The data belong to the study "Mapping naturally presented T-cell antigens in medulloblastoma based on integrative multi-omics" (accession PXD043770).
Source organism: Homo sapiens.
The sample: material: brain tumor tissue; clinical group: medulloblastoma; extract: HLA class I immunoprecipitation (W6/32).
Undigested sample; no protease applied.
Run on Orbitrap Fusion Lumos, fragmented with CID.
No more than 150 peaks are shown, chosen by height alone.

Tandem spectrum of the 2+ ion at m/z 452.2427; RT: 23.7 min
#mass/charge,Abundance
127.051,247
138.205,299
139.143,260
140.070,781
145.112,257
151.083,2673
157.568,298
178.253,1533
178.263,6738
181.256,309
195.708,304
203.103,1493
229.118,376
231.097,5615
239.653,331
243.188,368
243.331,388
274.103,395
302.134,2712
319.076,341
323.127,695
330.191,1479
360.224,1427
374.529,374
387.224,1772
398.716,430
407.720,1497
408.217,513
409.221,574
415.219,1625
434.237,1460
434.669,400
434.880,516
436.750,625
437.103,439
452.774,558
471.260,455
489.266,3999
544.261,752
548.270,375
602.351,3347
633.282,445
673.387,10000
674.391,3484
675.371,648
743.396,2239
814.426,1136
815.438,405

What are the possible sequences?
1. TEAIEAKAA, very strong

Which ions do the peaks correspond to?
360.224 = y4+ | 489.266 = y5+ | 602.351 = y6+ | 673.387 = y7+ | 231.097 = b2+ | 302.134 = b3+ | 415.219 = b4+ | 544.261 = b5+ | 743.396 = b7+ | 814.426 = b8+ | 407.720 = b8++ | 471.260 = y5-H2O+ | 398.716 = b8-H2O++ | 203.103 = a2+ | 387.224 = a4+ | 674.391 = y7+ iso1